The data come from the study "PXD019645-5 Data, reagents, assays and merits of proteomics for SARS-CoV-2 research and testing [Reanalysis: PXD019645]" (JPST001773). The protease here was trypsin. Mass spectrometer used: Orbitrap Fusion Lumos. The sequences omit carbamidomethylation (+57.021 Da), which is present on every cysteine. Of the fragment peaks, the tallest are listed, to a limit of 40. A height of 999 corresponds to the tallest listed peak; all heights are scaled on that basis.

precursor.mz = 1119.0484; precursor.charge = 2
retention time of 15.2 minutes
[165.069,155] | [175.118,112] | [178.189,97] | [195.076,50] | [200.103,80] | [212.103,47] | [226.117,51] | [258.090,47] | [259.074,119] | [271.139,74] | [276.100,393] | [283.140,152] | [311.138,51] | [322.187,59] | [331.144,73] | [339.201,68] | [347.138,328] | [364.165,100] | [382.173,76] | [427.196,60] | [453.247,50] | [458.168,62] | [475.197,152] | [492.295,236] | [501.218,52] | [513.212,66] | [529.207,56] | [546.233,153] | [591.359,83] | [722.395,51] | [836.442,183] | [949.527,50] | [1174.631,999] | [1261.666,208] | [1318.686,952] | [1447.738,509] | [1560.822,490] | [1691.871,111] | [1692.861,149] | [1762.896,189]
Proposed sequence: M[Oxidation]QAQAMLEGSPQLNMVGLFR - 99%
Mods: oxidation on M1
Elemental formula: C95H157N27O29S3
Error: +0.9 ppm
Explained intensity: 90%
Bond coverage: 16 of 19
Neutral mass: 2236.082 Da
Stretches of unproven order: M1-Q2, P11-Q12, G17-L18
Fragment assignments: 1174.631 y10; 1318.686 y12; 1447.738 y13; 1560.822 y14; 276.100 b2; 347.138 b3; 492.295 y4; 1261.666 y11; 1762.896 y16; 836.442 y7; 546.233 b5; 283.140 b3-CH4SO; 475.197 b4; 1692.861 y15 iso1; 259.074 b2-NH3; 175.118 y1; 1691.871 y15; 591.359 y5; 200.103 QA internal; 271.139 AQA internal; 331.144 QAM internal; 339.201 PQL internal; 458.168 b4-NH3; 322.187 y2; 529.207 b5-NH3; 722.395 y6; 226.117 PQ internal; 453.247 PQLN internal; 949.527 y8; 258.090 b2-H2O; 212.103 b2-CH4SO